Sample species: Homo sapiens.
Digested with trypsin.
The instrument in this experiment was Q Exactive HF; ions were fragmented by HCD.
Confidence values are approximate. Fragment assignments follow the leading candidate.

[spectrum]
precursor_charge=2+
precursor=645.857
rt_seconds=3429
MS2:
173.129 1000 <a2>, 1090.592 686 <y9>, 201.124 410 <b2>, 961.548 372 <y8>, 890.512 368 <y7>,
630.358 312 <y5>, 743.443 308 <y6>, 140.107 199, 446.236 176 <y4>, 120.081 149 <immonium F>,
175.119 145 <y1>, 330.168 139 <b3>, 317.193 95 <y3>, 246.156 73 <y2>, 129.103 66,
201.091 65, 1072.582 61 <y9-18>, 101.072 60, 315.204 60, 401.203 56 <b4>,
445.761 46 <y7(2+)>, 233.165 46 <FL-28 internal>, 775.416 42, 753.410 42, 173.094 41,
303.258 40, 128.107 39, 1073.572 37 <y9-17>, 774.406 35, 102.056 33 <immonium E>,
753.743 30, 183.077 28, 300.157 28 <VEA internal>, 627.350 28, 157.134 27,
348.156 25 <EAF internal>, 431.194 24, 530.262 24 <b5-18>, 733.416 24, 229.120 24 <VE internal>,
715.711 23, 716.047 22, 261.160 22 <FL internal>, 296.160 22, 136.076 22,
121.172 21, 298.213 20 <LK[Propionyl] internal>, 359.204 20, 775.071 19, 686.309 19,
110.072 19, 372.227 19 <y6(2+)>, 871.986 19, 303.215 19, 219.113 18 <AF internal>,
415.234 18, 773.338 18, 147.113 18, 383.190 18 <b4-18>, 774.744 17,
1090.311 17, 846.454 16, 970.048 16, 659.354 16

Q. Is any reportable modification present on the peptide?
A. Yes. What should be reported: propionylation on K7.

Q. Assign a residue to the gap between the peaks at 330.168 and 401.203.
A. The distance between the peaks is 71.035, which fits the residue mass of alanine (A), 71.037.

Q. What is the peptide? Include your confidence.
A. TVEAFLK[Propionyl]EAAR
Probability correct: 90%
Runners-up: nothing close

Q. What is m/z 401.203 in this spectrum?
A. m/z 401.203 is b4: the first 4 residues (TVEA), charge 1+.

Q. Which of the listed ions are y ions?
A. y1, y2, y3, y4, y5, y6, y7, y8 and y9.

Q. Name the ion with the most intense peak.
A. m/z 173.129 corresponds to a2, i.e. the first 2 residues (TV), charge 1+, minus CO.